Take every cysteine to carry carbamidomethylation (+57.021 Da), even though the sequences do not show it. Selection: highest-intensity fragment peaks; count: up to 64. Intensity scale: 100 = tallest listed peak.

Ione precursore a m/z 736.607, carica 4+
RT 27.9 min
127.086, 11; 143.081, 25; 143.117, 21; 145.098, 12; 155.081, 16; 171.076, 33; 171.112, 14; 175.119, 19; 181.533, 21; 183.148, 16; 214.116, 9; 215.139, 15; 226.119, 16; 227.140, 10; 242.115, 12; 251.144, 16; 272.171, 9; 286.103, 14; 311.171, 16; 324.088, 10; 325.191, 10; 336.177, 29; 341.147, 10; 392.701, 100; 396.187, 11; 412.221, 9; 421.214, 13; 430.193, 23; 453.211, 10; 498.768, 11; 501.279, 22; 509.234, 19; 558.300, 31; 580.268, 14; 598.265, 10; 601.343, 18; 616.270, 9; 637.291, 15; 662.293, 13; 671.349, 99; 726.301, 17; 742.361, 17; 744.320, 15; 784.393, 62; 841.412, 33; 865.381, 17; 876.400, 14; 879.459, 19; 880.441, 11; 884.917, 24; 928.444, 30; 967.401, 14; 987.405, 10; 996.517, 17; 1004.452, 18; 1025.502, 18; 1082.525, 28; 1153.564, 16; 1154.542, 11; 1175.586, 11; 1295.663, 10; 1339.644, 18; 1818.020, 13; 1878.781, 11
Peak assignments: {"y8(2+)": 392.701, "y7": 671.349, "y8": 784.393, "y9": 841.412, "GP(ox) internal": 171.076, "y6": 558.300, "y10": 928.444, "y7(2+)": 336.177, "y12": 1082.525, "GP(ox)-28 internal": 143.081, "DKGE internal": 430.193, "y5": 501.279, "a2": 143.117, "b10": 879.459, "y1": 175.119, "y11": 1025.502, "AGP internal": 226.119, "GP internal": 155.081, "y5(2+)": 251.144, "y13": 1153.564, "b4-18": 311.171, "LT internal": 215.139, "b2": 171.112, "P(ox)GD internal": 286.103, "y9(2+)": 421.214, "GP(ox)A internal": 242.115, "GP-28 internal": 127.086, "GP(ox)P(ox)G internal": 341.147}
Putative peptide: GLTGPIGP(ox)P(ox)GP(ox)AGAP(ox)GDKGEAGPSGP(ox)P(ox)GPTGAR
Confidence: very low
Competing matches: GLTGP(ox)IGPP(ox)GP(ox)AGAP(ox)GDKGEAGPSGP(ox)P(ox)GPTGAR - very low
Same sequence; the site is what is uncertain.
Neutral mass: 2942.399 Da

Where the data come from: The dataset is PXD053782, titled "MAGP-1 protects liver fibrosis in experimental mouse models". Sample source (organism): Mus musculus. Recorded for this sample: material: liver extracellular matrix scaffold; genotype: wild type (Mfap2+/+ littermate); treatment: carbon tetrachloride (CCl4) injection; time: 8 weeks of CCl4; extract: decellularized insoluble matrix, in-solution digest. The peptides result from digestion with trypsin. Instrument: LTQ Orbitrap Elite (fragmentation by HCD).